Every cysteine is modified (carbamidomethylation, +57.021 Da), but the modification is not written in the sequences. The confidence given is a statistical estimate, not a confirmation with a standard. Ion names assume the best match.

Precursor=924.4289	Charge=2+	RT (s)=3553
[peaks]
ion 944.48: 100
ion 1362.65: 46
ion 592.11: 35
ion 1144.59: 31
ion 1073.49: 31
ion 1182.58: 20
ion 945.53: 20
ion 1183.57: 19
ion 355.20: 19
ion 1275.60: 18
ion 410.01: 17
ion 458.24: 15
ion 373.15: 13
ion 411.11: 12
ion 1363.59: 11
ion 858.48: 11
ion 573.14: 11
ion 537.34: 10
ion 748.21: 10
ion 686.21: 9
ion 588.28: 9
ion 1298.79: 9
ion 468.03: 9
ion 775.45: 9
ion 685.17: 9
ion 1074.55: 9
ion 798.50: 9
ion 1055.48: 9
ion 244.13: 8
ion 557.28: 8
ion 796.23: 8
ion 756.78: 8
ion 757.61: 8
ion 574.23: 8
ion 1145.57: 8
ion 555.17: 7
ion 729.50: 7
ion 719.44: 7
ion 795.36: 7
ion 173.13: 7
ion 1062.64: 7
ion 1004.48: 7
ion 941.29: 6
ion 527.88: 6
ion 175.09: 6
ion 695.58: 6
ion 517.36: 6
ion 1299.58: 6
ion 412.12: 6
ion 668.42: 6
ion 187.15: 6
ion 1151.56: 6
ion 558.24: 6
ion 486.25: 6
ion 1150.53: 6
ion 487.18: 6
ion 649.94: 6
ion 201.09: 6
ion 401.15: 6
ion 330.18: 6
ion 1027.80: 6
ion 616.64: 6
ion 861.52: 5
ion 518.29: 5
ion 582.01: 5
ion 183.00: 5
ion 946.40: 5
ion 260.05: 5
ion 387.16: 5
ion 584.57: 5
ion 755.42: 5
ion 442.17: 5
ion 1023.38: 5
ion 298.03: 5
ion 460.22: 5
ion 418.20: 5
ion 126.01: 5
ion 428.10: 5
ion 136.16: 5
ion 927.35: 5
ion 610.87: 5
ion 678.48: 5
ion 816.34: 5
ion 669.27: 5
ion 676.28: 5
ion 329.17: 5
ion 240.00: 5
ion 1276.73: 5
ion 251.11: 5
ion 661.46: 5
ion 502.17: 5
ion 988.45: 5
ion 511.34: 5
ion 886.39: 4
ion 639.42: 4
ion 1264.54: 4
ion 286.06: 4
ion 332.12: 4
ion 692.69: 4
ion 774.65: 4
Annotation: 173.13 -> a2, 183.00 -> b2-H2O, 201.09 -> b2, 298.03 -> b3-H2O, 355.20 -> b4-H2O, 373.15 -> b4, 458.24 -> a5, 486.25 -> b5, 517.36 -> y4, 537.34 -> y10^2+, 555.17 -> b6-H2O, 573.14 -> b6 or y11^2+, 588.28 -> y5, 676.28 -> a7, 686.21 -> b7-H2O, 719.44 -> y6, 775.45 -> b8, 886.39 -> b9-H2O, 944.48 -> y9, 945.53 -> y9 iso1, 1055.48 -> y10-H2O, 1073.49 -> y10, 1074.55 -> y10 iso1, 1144.59 -> y11, 1145.57 -> y11 iso1, 1275.60 -> y12, 1276.73 -> y12 iso1, 1362.65 -> y13, 1363.59 -> y13 iso1
Ranked matches:
#1 EADGLSMAEPGAMAEQLK [very strong, 99%]
PTMs: none | Matched intensity: 47% | Bonds covered: 10 of 17 | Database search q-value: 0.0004 | Measured neutral mass: 1846.843 Da

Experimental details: Enzymatic digestion was performed using trypsin. Instrument: Orbitrap Fusion, HCD. Fragments were measured at unit resolution, so match them within 0.5 m/z.